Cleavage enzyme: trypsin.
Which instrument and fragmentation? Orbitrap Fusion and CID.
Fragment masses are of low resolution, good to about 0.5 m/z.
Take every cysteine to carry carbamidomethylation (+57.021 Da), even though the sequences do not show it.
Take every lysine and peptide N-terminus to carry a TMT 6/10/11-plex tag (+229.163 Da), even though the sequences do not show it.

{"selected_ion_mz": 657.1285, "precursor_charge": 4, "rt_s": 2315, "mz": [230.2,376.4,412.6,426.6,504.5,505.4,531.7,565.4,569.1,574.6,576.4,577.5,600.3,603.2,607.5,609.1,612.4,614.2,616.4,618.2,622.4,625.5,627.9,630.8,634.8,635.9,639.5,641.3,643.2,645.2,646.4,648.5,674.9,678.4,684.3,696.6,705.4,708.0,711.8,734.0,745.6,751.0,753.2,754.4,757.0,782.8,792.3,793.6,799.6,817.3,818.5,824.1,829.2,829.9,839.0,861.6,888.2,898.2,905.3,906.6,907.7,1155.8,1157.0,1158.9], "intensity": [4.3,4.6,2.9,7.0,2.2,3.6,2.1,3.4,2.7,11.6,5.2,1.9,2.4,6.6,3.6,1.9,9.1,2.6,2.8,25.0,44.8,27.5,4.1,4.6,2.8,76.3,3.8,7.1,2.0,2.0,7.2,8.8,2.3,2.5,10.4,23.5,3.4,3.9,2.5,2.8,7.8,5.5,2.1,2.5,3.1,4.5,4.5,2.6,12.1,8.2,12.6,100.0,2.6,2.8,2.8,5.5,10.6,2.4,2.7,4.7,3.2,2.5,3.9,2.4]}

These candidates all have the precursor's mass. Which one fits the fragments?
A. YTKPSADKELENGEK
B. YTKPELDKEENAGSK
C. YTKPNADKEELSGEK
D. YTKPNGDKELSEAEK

D fits best.

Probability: 99%
Annotated peaks: y1+ 376.4, y2+ 505.4, b9+++ 574.6, y3+ 576.4, y3+ 13C 577.5, b10+++ 612.4, b7++ 618.2, b12+++ 684.3, y8++ 696.6, y4+ 705.4, y5+ 792.3, y12++ 888.2